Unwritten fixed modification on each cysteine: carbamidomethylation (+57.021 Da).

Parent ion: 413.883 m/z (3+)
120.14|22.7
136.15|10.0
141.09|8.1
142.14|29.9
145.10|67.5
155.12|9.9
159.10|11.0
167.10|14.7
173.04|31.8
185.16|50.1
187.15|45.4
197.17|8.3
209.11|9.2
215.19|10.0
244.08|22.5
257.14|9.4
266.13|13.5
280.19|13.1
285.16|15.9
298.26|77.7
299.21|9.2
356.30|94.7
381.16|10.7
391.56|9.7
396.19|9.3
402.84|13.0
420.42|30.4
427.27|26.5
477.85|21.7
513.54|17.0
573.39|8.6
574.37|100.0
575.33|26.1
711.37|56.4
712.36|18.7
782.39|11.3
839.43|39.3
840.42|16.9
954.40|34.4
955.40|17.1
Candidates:
* ITADGAHFELR(+10), confident, 99%
Mods: a heavy SILAC label on R11; Elemental formula: C48[13C]6H84N12[15N]4O17; Bonds covered: 9 of 10; Source protein: Calcium homeostasis endoplasmic reticulum protein (CHERP, Q8IWX8); Protein positions: 201-211; Species: Homo sapiens; Measured neutral mass: 1238.627 Da; Order not fixed by the main ion series: I1-T2
Marked peaks: imm. F at 120.14, y1-H2O at 167.10, y1 at 185.16, a2 at 187.15, b2-H2O at 197.17, b2 at 215.19, y2-H2O at 280.19, y2 at 298.26, y5^2+ at 356.30, y6^2+ at 391.56, y7^2+ at 420.42, y3 at 427.27, y8^2+ at 477.85, y9^2+ at 513.54, y4 at 574.37, y4 M+1 at 575.33, y5 at 711.37, y5 M+1 at 712.36, y6 at 782.39, y7 at 839.43, y7 M+1 at 840.42, y8 at 954.40, y8 M+1 at 955.40

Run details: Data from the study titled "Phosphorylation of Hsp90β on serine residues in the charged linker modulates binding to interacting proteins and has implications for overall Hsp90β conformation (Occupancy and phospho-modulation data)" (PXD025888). The sample analysed here came from Homo sapiens. The peptides were measured on Orbitrap Fusion. The fragment scans are low resolution (about ±0.5 m/z).